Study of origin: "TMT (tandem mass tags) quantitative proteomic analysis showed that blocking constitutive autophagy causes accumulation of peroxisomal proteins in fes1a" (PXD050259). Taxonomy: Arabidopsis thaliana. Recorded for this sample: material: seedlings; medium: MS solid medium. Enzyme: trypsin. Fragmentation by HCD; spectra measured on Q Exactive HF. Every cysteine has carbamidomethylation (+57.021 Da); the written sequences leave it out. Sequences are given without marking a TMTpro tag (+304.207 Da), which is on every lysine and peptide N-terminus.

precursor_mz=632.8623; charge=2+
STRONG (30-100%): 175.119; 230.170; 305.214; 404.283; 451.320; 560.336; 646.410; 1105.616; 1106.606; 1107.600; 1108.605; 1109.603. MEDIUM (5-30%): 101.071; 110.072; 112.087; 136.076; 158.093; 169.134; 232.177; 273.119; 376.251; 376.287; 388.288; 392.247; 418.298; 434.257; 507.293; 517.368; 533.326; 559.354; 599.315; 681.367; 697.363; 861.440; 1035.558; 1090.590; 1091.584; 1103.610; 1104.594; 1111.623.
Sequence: VLGQSSVDR
Confidence in the match: high
Next best: none close
Modified residues: only the fixed ones
Theoretical neutral mass: 1263.7108 Da
Precursor error: -0.6 ppm
Matched intensity: 27%
Bonds covered: 3 of 8
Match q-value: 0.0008
Stretches of unproven order: G3-D8
Assigned peaks:
y1: 175.119
y8: 861.440
b1: 404.283
b2: 517.368
y1-NH3: 158.093
y2-NH3: 273.119
a1: 376.287
immonium Q: 101.071
immonium R-NH3: 112.087
intact tag: 305.214